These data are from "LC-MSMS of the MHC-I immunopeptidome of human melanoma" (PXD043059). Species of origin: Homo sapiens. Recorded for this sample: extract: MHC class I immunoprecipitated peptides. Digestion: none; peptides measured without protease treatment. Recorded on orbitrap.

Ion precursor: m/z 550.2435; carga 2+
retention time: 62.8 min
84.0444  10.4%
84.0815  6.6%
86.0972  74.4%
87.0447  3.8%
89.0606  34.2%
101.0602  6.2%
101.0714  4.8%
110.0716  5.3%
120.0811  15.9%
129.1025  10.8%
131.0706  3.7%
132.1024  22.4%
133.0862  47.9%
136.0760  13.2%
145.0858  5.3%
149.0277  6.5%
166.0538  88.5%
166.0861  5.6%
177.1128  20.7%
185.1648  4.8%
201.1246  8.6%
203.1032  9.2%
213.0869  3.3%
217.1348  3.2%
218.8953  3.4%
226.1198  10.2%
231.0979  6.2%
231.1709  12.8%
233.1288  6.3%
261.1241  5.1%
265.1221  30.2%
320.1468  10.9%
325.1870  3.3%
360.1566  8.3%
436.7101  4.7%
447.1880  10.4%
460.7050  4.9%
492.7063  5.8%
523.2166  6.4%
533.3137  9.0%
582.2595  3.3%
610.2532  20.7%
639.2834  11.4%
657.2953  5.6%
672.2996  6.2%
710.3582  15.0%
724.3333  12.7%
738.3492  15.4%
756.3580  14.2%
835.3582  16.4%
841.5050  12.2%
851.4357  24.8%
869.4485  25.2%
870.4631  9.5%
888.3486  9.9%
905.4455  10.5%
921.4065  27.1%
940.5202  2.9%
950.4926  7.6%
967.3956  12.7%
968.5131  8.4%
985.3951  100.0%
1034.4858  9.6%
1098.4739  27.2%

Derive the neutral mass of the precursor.
Neutral mass = 2 × (m/z − 1.00728) = 1098.472 Da.

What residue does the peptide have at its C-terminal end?
It is methionine (M).

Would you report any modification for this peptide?
Yes, the peptide has oxidation on M9.

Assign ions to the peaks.
166.05 y(1) +M[+15.9949]
265.12 y(2) +V
261.12 b(2) +YP
523.22 b(4) +FD
610.25 b(5) +S
835.36 b(7) +PQ
201.12 y(2)-CH4SO
233.13 a(2)
582.26 a(5)
325.19 int(PQV)
360.16 int(PFD)
447.19 int(PFDS)
672.30 int(PFDSPQ)
84.04 immonium Q-NH3
101.07 immonium Q
120.08 immonium F
136.08 immonium Y

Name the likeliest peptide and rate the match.
YPFDSPQVM[+15.9949] (99%)

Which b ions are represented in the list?
b2, b4, b5 and b7.